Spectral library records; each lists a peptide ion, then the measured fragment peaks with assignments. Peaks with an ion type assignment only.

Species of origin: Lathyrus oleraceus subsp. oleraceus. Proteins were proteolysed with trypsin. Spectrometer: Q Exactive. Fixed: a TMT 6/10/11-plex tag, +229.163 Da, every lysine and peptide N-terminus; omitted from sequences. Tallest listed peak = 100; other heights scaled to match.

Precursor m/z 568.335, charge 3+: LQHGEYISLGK
110.071 : 53 = imm. H
136.075 : 23 = imm. Y
230.170 : 67 = tag ion
315.259 : 9 = a1
343.254 : 21 = b1
376.275 : 25 = y1
433.297 : 48 = y2
471.312 : 67 = b2
546.381 : 20 = y3
580.376 : 27 = a3
608.370 : 63 = b3
633.413 : 41 = y4
637.398 : 6 = a4
665.393 : 71 = b4
746.496 : 7 = y5
766.441 : 35 = a5
794.434 : 100 = b5
929.503 : 9 = a6
957.499 : 15 = b6
Confidence: secure, 99%

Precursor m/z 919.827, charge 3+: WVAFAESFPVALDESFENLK
120.081 : 100 = imm. F
169.133 : 31 = internal PV-CO
197.128 : 31 = internal PV
230.170 : 76 = tag ion
268.166 : 25 = internal PVA
376.276 : 66 = y1
388.254 : 14 = a1
416.249 : 33 = b1
489.358 : 21 = y2
515.318 : 44 = b2
586.355 : 48 = b3
603.402 : 17 = y3
732.445 : 16 = y4
733.423 : 78 = b4
804.461 : 60 = b5
879.513 : 9 = y5
933.500 : 50 = b6
966.545 : 15 = y6
1002.526 : 38 = b7-H2O
1020.538 : 41 = b7
1149.598 : 17 = b8-H2O
1167.612 : 17 = b8
Confidence: secure, 99%

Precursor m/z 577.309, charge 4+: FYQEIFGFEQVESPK
120.081 : 100 = imm. F
136.076 : 14 = imm. Y
230.170 : 82 = tag ion
237.168 : 15 = y2++
349.243 : 19 = a1
376.275 : 61 = y1
377.238 : 29 = b1
473.328 : 39 = y2
512.307 : 14 = a2
540.301 : 30 = b2
560.361 : 28 = y3
668.361 : 31 = b3
671.392 : 12 = y4-H2O
769.408 : 11 = parent+++
797.403 : 61 = b4
Confidence: secure, 99%

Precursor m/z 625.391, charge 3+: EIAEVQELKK
230.170 : 100 = tag ion
331.218 : 23 = a1
359.213 : 43 = b1
376.276 : 37 = y1
444.302 : 8 = a2
472.297 : 22 = b2
543.332 : 21 = b3
672.377 : 46 = b4
733.532 : 8 = y2
771.445 : 17 = b5
846.620 : 14 = y3
899.504 : 9 = b6
1028.546 : 18 = b7
1103.721 : 13 = y5
1202.792 : 16 = y6
1402.869 : 11 = y8
1874.155 : 95 = parent
Confidence: secure, 99%